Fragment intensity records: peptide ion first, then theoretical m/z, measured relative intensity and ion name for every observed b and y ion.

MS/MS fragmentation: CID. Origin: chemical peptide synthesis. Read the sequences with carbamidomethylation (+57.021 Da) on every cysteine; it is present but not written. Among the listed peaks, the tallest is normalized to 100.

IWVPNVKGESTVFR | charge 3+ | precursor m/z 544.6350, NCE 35
175.119	1	y1
211.132	1	y3^2
261.655	1	y4^2
300.171	23	b2
305.171	1	y5^2
322.187	1	y2
369.693	1	y6^2
399.239	8	b3
419.253	1	b7^2
421.256	1	y3
447.763	1	b8^2
462.251	1	y8^2
496.292	1	b4
511.785	1	y9^2
512.285	1	b9^2
522.303	1	y4
555.801	1	b10^2
568.807	1	y10^2
606.325	1	b11^2
609.336	1	y5
610.335	1	b5
617.333	38	y11^2
655.859	1	b12^2
666.867	100	y12^2
709.403	1	b6
729.393	1	b13^2
738.378	1	y6
795.400	1	y7
837.498	1	b7
894.520	1	b8
923.495	1	y8
1022.563	1	y9
1023.562	1	b9
1110.594	1	b10
1136.606	1	y10
1211.642	1	b11
1233.659	1	y11

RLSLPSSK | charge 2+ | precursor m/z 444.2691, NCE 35
147.113	20	y1
234.145	33	y2
270.192	4	b2
284.184	3	b5^2
309.676	1	y6^2
321.177	26	y3
327.700	3	b6^2
357.224	57	b3
366.219	1	y7^2
371.216	3	b7^2
418.230	52	y4
470.309	100	b4
531.314	7	y5
567.361	15	b5
618.346	8	y6
654.393	77	b6
731.430	10	y7
741.425	94	b7

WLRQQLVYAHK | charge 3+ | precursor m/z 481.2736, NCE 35
147.113	2	y1
228.640	1	b3^2
259.640	6	y4^2
284.172	7	y2
292.669	5	b4^2
300.171	9	b2
309.174	10	y5^2
355.209	11	y3
356.698	21	b5^2
365.716	6	y6^2
413.240	58	b6^2
456.272	8	b3
462.774	35	b7^2
493.775	1	y8^2
518.272	100	y4
544.306	4	b8^2
571.825	58	y9^2
579.825	2	b9^2
584.330	6	b4
617.341	77	y5
628.367	74	y10^2
648.354	29	b10^2
712.389	17	b5
730.425	13	y6
825.473	13	b6
858.483	1	y7
924.541	3	b7
986.542	1	y8
1087.605	1	b8
1142.643	1	y9
1158.642	2	b9

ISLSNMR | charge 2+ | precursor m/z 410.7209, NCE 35
175.119	1	y1
201.123	29	b2
254.121	1	y4^2
306.159	3	y2
310.663	9	y5^2
314.207	1	b3
354.179	2	y6^2
420.202	8	y3
507.234	36	y4
515.282	1	b5
620.318	100	y5
646.323	1	b6
707.350	38	y6

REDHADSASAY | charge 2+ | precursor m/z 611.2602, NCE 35
182.081	8	y1
253.118	9	y2
286.151	3	b2
305.141	2	b5^2
340.150	10	y3
362.654	12	b6^2
401.178	15	b3
406.170	16	b7^2
411.175	3	y8^2
411.187	3	y4
441.689	33	b8^2
485.205	100	b9^2
498.219	22	y5
520.723	59	b10^2
533.210	16	y10^2
538.237	34	b4
684.284	8	y7
724.301	32	b6
811.333	8	b7
821.342	11	y8
882.370	50	b8
936.369	4	y9
969.402	22	b9
1040.439	9	b10
1065.412	3	y10

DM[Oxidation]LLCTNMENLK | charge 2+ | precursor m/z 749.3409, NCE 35
260.197	2	y2
263.070	17	b2
374.240	8	y3
376.154	39	b3
425.210	1	y7^2
489.238	26	b4
503.282	12	y4
505.226	1	y8^2
561.768	1	y9^2
618.310	7	y10^2
634.323	10	y5
649.268	11	b5
691.827	3	y11^2
849.413	30	y7
864.359	3	b7
995.399	7	b8
1009.444	100	y8
1122.528	33	y9
1124.442	6	b9
1235.612	20	y10
1238.485	4	b10
1351.569	7	b11

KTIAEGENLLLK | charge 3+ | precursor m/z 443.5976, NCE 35
147.113	26	y1
172.121	1	b3^2
187.144	20	y3^2
207.639	4	b4^2
230.150	4	b2
260.197	43	y2
272.160	21	b5^2
300.671	20	b6^2
300.708	20	y5^2
343.234	23	b3
365.193	40	b7^2
365.229	40	y6^2
373.281	48	y3
393.740	42	y7^2
414.271	42	b4
422.214	75	b8^2
458.261	10	y8^2
478.756	37	b9^2
486.365	23	y4
493.779	8	y9^2
535.298	55	b10^2
543.314	54	b5
550.322	7	y10^2
591.840	100	b11^2
600.335	76	b6
600.408	76	y5
729.378	15	b7
729.451	15	y6
786.472	24	y7
843.421	6	b8
915.515	2	y8
956.505	4	b9
1069.589	2	b10

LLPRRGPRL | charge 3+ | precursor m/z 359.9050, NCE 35
132.102	1	y1
221.642	1	y4^2
227.175	22	b2
288.203	1	y2
299.693	9	y5^2
318.719	22	b5^2
324.228	1	b3
347.230	6	b6^2
377.743	1	y6^2
385.256	3	y3
426.270	100	y7^2
442.277	22	y4
473.806	5	b8^2
480.329	1	b4
482.812	34	y8^2
598.378	1	y5
636.430	1	b5
693.452	1	b6

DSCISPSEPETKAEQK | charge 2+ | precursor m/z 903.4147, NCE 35
275.171	3	y2
363.097	7	b3
404.214	2	y3
465.748	1	y8^2
475.251	7	y4
476.181	3	b4
530.269	1	y9^2
563.213	9	b5
603.346	6	y5
622.312	11	y11^2
660.266	1	b6
665.828	17	y12^2
701.811	2	b13^2
704.394	10	y6
722.370	6	y13^2
747.298	2	b7
766.333	1	b14^2
802.385	13	y14^2
830.362	6	b15^2
833.436	3	y7
845.901	57	y15^2
876.340	15	b8
930.489	64	y8
973.393	1	b9
1059.532	6	y9
1102.436	3	b10
1146.564	8	y10
1203.483	3	b11
1243.616	100	y11
1330.649	53	y12
1331.578	11	b12
1402.615	6	b13
1443.733	3	y13
1531.658	17	b14
1603.763	1	y14
1659.717	4	b15